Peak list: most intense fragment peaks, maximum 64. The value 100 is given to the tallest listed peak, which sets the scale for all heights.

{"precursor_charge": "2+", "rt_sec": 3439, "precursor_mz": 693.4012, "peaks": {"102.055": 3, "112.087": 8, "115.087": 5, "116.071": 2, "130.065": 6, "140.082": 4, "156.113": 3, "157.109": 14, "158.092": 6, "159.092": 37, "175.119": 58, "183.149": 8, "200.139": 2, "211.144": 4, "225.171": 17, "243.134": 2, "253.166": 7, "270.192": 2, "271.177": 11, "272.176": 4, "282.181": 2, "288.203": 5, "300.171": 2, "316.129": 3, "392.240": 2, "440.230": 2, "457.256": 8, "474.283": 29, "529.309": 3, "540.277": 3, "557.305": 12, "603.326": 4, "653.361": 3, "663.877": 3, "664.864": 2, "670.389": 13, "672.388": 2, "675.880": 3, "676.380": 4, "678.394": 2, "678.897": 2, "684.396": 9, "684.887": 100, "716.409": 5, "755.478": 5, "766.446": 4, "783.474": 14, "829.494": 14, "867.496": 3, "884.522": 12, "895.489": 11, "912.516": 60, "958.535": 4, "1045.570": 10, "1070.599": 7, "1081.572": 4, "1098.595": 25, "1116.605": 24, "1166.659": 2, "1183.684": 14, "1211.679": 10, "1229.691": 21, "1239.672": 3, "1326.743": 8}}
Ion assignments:
175.12 → y1
288.20 → y2
474.28 → y3
603.33 → y4
716.41 → y5
829.49 → y6
958.54 → y7
1045.57 → y8
1116.61 → y9
1229.69 → y10
270.19 → b2
557.31 → b5
670.39 → b6
783.47 → b7
392.24 → b7(2+)
912.52 → b8
1098.60 → b9
1211.68 → b10
157.11 → y1-18
158.09 → y1-17
271.18 → y2-17
457.26 → y3-17
253.17 → b2-17
540.28 → b5-17
653.36 → b6-17
766.45 → b7-17
895.49 → b8-17
1081.57 → b9-17
529.31 → a5
755.48 → a7
884.52 → a8
1070.60 → a9
1183.68 → a10
684.40 → p-18(2+)
684.89 → p-17(2+)
243.13 → EL internal
272.18 → WI-28 internal
300.17 → WI internal
316.13 → EW internal
102.06 → immonium E
112.09 → immonium R-17
159.09 → immonium W
Best hit: RLASELLEWIR
Estimated probability: 99%
Formula: C63H104N18O17
Error: +3.7 ppm
Bond coverage: 10 of 10
Residues the ladder does not order: none

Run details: This one is from Homo sapiens. Sample details: clinical group: histologically normal; time: adult; material: heart; extract: SDS-PAGE gel protein fractionation; method: gel fractionation, LTQ Orbitrap Velos; fraction: 05. The fragments were produced by HCD.